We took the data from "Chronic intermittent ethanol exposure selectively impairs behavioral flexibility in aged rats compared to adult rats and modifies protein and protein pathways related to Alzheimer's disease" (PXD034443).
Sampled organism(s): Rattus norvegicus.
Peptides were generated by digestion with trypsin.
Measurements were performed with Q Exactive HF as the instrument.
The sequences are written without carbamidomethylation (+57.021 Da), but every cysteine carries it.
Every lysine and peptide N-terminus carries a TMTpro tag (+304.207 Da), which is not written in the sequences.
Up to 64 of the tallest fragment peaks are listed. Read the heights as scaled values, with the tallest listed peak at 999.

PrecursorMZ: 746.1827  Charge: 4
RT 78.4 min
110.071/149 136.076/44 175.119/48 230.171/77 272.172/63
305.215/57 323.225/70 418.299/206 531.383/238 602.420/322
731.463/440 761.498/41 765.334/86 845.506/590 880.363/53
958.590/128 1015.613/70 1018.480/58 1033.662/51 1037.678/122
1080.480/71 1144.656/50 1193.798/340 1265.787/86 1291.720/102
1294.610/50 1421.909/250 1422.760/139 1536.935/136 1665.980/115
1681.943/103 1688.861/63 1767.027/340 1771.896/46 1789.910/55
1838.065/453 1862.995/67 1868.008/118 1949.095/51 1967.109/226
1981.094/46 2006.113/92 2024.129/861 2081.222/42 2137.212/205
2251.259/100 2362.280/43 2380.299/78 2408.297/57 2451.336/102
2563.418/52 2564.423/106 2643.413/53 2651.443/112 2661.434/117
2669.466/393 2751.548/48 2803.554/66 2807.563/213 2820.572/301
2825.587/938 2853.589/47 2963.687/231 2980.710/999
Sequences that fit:
#1 ILAENLGEATEDIDKGKPR (prob. 0.99)
Modified residues: only the fixed ones; Elemental formula: C112[13C]21H224N28[15N]6O41; Calculated monoisotopic mass: 2980.7015 Da; Mass error: +0.1 ppm; Backbone bonds with an ion: 16 of 18; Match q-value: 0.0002; Protein match: Vacuolar protein sorting 13 homolog C (Vps13c, A0A8I5ZMR7); Taxon: Rattus norvegicus; Observed mass: 2980.702 Da; Order not fixed by the main ion series: I13-D14, G16-K17
Fragment matches: y13 at 2024.129 | b5 at 845.506 | y11 at 1838.065 | b4 at 731.463 | y10 at 1767.027 | y5 at 1193.798 | b3 at 602.420 | y7 at 1421.909 | b2 at 531.383 | y12 at 1967.109 | b1 at 418.299 | y14 at 2137.212 | y8 at 1536.935 | b6 at 958.590 | y9 at 1665.980 | y18 at 2564.423 | y17 at 2451.336 | y15 at 2251.259 | y13-H2O at 2006.113 | y16 at 2380.299 | b7 at 1015.613 | y2 at 272.172 | intact tag at 305.215 | y12-H2O at 1949.095 | b8 at 1144.656 | y1 at 175.119 | b14-NH3 at 1771.896 | y16-H2O at 2362.280 | y4 at 761.498